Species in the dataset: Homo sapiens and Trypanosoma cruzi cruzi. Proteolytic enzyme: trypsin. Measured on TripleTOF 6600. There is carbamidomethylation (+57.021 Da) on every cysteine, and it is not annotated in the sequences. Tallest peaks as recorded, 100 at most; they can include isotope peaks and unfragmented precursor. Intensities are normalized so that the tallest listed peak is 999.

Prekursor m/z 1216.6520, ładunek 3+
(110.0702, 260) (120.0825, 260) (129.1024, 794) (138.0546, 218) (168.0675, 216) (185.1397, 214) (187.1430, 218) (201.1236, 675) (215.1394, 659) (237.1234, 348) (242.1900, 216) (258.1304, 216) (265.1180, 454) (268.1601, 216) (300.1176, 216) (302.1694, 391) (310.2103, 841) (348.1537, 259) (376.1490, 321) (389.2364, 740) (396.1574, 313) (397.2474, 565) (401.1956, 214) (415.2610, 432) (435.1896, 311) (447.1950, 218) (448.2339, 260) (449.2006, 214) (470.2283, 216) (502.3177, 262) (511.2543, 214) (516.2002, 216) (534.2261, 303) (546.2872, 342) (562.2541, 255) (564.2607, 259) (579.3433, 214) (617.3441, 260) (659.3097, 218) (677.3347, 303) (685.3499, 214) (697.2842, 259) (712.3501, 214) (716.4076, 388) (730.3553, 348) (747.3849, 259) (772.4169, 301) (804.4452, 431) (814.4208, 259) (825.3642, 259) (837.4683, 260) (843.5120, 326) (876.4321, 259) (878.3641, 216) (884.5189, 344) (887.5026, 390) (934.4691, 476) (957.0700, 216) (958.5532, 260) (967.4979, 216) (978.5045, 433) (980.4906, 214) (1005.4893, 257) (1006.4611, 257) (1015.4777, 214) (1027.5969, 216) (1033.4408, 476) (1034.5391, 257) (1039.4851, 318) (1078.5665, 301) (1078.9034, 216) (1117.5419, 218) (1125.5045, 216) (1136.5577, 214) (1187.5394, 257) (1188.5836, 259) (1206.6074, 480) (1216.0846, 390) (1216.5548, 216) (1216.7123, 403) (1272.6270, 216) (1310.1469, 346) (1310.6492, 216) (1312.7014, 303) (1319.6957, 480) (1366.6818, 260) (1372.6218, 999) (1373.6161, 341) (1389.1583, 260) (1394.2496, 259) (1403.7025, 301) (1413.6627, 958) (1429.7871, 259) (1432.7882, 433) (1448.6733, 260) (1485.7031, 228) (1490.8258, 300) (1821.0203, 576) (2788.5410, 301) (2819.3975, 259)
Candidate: LTISPDYAYGATGHPGIIPPHATLVFDVELLKLE (prob. 90%)
Error: +1.5 ppm | Share of listed intensity explained: 19% | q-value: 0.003 | Measured neutral mass: 3646.934 Da | Residues the ladder does not order: L1-T2, I3-S4, P5-Y7, G10-I18, P19-F26, V28-L30, K32-E34
Fragment assignments:
110.0702,imm. H
120.0825,imm. F
187.1430,a2
215.1394,b2
310.2103,b3-H2O
389.2364,y3
397.2474,b4-H2O
415.2610,b4
502.3177,y4
843.5120,y7
958.5532,y8
1312.7014,y25++
1394.2496,y26++
1429.7871,y27++
1821.0203,y16